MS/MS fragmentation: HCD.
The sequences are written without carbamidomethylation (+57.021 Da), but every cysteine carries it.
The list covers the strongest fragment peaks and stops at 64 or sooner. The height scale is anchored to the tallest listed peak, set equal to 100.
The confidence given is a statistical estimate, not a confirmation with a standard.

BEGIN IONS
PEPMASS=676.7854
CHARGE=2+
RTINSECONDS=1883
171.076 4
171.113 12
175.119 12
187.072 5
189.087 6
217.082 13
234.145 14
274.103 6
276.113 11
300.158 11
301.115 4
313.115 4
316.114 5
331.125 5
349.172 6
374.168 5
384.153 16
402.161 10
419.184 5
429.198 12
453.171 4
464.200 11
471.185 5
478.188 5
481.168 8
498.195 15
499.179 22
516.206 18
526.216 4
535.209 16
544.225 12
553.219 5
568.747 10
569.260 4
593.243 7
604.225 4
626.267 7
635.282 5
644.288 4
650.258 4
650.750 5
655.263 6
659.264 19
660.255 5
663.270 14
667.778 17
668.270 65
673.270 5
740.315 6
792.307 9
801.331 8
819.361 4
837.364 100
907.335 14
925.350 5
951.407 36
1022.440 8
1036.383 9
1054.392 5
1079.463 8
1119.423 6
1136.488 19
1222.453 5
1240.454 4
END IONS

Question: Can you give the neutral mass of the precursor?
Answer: 1351.556 Da, found by subtracting 1.00728 from the m/z and multiplying the difference by 2.

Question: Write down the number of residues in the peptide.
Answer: 13 amino acid residues.

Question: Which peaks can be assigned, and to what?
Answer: 234.145 (y2 +SK) | 349.172 (y3 +D) | 464.200 (y4 +D) | 593.243 (y5 +E) | 740.315 (y6 +F) | 837.364 (y7 +P) | 419.184 (y7++) | 951.407 (y8 +N) | 1022.440 (y9 +A) | 1079.463 (y10 +G) | 1136.488 (y11 +G) | 568.747 (y11++) | 626.267 (y12++ +N(+0.98)) | 217.082 (b2 +TN(+0.98)) | 274.103 (b3 +G) | 331.125 (b4 +G) | 402.161 (b5 +A) | 516.206 (b6 +N) | 1119.423 (b11) | 819.361 (y7-H2O) | 313.115 (b4-H2O) | 384.153 (b5-H2O) | 498.195 (b6-H2O) | 499.179 (b6-NH3) | 189.087 (a2) | 374.168 (a5) | 667.778 (p-H2O++) | 668.270 (p-NH3++) | 301.115 (int N(+0.98)GGA) | 604.225 (int PFEDD)

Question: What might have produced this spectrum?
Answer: TN(+0.98)GGANPFEDDSK, confident

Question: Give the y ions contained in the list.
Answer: y2, y3, y4, y5, y6, y7, y8, y9, y10, y11 and y12.

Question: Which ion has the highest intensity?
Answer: m/z 837.364 is identified as y7, representing the last 7 residues (PFEDDSK), charge 1+.